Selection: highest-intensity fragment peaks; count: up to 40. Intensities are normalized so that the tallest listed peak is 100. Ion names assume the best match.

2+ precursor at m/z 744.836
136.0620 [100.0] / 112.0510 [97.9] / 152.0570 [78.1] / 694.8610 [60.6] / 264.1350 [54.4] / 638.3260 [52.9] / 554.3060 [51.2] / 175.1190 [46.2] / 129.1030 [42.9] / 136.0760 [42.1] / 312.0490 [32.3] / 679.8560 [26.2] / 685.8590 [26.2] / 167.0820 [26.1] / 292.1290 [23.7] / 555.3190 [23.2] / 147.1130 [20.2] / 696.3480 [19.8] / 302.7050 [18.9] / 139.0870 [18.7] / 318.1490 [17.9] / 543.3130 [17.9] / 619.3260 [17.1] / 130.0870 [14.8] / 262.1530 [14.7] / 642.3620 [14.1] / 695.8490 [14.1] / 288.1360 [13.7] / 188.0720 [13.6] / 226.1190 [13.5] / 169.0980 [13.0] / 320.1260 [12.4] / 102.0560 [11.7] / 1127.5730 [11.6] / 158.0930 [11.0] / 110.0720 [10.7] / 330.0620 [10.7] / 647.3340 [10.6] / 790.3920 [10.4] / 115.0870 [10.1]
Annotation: 158.0930 (y_1-NH3), 167.0820 (b_2-H3PO4), 175.1190 (y_1), 264.1350 (b_3-H3PO4), 554.3060 (y_5), 695.8490 (precursor-H3PO4++), 696.3480 (precursor-H3PO4++ isotope), 1127.5730 (y_10)
Candidate sequences:
#1 S(ph)PPQMNSIPPGQR [good]
Modifications: phosphorylation on S1
Molecular formula: C59H98N19O22PS
Theoretical neutral mass: 1487.6592 Da
Bond coverage: 3 of 12
Order taken from the database: S1-P3, Q4-I8, P9-Q12

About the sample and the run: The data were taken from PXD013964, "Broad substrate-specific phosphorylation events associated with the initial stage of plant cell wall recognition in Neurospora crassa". Species sampled: Neurospora crassa. Experimental condition: strain: FGSC 2489; genotype: wild type; medium: Vogel's salts, pre-grown on 2% sucrose; treatment: D-galacturonic acid + L-rhamnose; dose: 1 mM each; time: 2 minute; extract: IMAC phosphopeptide enrichment. The proteins underwent trypsin digestion. MS instrument: Q Exactive.